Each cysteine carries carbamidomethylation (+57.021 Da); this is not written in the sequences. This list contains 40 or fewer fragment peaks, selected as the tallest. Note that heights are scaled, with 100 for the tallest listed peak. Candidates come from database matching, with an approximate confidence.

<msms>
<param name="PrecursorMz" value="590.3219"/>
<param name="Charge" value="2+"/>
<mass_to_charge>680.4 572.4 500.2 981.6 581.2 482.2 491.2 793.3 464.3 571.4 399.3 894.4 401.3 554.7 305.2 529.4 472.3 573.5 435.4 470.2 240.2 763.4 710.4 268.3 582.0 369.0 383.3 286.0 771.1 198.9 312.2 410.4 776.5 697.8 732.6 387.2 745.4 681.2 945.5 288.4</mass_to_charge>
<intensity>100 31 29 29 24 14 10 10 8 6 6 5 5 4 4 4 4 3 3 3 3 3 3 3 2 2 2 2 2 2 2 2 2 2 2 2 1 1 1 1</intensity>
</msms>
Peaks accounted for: 680.4 [y5], 793.3 [y6 +I], 240.2 [b2 +(+26)-GR], 500.2 [b4 +FI], 369.0 [b3-H2O], 482.2 [b4-H2O], 472.3 [a4], 581.2 [precursor-H2O++], 681.2 [y5 iso1]
Ranked matches:
- (+26)-GRFIRDFSR: 70%
Precursor neutral mass: 1178.629 Da

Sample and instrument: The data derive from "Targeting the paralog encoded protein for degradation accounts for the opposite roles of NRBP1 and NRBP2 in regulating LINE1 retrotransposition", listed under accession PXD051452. Species sampled: Homo sapiens. Conditions of this sample: strain: MCF-7; material: cells; extract: immunoprecipitate, in-gel trypsin digest. Proteolytic enzyme: trypsin. MS2 resolution: low (0.5 m/z tolerance).